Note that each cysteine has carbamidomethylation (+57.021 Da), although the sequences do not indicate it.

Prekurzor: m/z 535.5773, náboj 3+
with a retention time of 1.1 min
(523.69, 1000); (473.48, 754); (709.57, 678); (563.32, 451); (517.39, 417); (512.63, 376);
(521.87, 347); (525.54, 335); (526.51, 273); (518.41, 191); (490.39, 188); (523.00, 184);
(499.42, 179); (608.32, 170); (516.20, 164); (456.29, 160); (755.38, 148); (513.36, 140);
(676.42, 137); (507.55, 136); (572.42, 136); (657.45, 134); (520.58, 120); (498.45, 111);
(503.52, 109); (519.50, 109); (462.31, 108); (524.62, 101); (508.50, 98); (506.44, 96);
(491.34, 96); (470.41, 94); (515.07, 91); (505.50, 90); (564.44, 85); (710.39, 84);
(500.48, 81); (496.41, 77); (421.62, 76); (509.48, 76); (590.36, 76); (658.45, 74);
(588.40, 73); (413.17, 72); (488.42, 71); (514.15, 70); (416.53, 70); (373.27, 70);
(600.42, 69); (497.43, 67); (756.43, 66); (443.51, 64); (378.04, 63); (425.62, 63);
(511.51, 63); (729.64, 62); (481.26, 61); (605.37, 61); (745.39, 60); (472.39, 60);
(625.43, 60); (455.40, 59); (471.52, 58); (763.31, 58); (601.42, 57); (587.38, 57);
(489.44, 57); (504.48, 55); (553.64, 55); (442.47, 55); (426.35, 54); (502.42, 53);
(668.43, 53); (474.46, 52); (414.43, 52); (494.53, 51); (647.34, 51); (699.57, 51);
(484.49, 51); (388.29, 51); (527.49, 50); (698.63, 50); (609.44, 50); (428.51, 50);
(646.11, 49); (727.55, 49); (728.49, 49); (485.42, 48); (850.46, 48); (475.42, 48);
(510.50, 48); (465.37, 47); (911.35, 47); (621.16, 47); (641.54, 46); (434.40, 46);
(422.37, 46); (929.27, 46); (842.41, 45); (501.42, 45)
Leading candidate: MM[Oxidation]ETVFSSLTDAEK, 50%; M[Oxidation]METVFSSLTDAEK, 40%
Fragment matches for the first candidate: y5 at 563.32, b9++ at 521.87, y9++ at 499.42, b5 at 608.32, b8-H2O++ at 456.29, b6 at 755.38, y6 at 676.42, b10++ at 572.42, y4 at 462.31, y5 13C at 564.44, b6 13C at 756.43, b5 13C at 609.44, y8 at 850.46, b7 at 842.41

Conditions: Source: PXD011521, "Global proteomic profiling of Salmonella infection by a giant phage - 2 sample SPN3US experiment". Cleavage enzyme: trypsin. The instrument in this experiment was LTQ Orbitrap Velos. MS2 resolution: low (0.5 m/z tolerance).